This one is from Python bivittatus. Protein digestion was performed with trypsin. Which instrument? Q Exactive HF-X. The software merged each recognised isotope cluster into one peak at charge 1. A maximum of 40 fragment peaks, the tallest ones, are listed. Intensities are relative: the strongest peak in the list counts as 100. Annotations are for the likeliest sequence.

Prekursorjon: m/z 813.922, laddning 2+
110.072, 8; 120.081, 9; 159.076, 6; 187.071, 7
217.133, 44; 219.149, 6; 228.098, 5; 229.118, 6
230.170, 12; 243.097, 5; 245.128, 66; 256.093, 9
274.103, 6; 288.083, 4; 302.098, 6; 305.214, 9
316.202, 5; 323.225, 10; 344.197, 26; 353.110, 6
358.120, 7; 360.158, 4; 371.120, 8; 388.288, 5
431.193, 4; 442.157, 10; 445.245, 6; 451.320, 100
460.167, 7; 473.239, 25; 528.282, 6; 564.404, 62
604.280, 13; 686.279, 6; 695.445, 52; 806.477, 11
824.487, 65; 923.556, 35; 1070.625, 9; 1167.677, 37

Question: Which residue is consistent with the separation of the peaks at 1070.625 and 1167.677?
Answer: Observed difference: 97.052. Matching residue: proline (P). Residue mass: 97.053.

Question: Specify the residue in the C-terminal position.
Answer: Lysine (K).

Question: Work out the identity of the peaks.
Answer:
451.320,y1
245.128,int(PF)
824.487,y4
564.404,y2
695.445,y3
217.133,int(PF-CO)
1167.677,y7
923.556,y5
344.197,int(PFV)
473.239,int(PFVE)
604.280,int(PFVEM)
806.477,y4-H2O
442.157,b5-H2O
305.214,intact tag
120.081,imm F
1070.625,y6
460.167,b5
187.071,b2
302.098,b3
274.103,a3
159.076,a2
229.118,int(VE)
445.245,int(TPFV)
686.279,b7-H2O
288.083,int(DDG)
360.158,int(VEM)

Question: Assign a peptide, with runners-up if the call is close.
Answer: ADDGTPFVEMIK[+304.2071]
Confidence in the match: very high

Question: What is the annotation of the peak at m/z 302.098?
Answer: The signal at m/z 302.098 is annotated b3: the first 3 residues (ADD), charge 1+.